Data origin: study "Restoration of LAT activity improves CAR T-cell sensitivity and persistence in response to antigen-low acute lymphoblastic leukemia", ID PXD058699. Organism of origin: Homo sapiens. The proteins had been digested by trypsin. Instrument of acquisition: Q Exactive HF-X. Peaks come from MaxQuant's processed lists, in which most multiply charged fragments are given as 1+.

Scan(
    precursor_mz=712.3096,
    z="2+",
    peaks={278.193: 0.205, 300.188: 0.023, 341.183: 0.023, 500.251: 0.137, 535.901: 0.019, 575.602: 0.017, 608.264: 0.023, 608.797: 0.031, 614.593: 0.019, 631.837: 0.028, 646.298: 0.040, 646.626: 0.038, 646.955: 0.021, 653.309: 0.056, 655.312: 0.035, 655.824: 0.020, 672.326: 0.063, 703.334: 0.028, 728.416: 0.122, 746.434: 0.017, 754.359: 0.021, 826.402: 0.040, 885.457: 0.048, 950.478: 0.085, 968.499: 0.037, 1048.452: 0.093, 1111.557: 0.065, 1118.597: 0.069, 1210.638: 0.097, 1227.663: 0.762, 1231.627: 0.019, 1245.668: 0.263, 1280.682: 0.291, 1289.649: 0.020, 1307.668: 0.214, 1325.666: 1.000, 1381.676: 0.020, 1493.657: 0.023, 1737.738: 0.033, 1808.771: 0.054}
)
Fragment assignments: {"278.19": "y2 +PR(+6.02)", "672.33": "y6", "826.40": "y8 +PG", "300.19": "b2 +HR(+6.02)", "655.31": "y6-NH3", "728.42": "y8-H3PO4", "500.25": "b4-H3PO4", "1048.45": "b10-H3PO4"}
Candidate: HR(+6.02)MS(+79.97)PGVAGS(+79.97)PR(+6.02), probability 90%
Modified residues: a heavy SILAC label on R2, phosphorylation on S4, phosphorylation on S10 and a heavy SILAC label on R12; Formula: C39[13C]12H88N20O21P2S; Monoisotopic mass: 1422.6031 Da; Cleavages seen: 4 of 11; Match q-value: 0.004; Protein match: Nuclear receptor coactivator 2 (NCOA2, Q15596); Location: 490-501; Species: Homo sapiens; Measured neutral mass: 1422.605 Da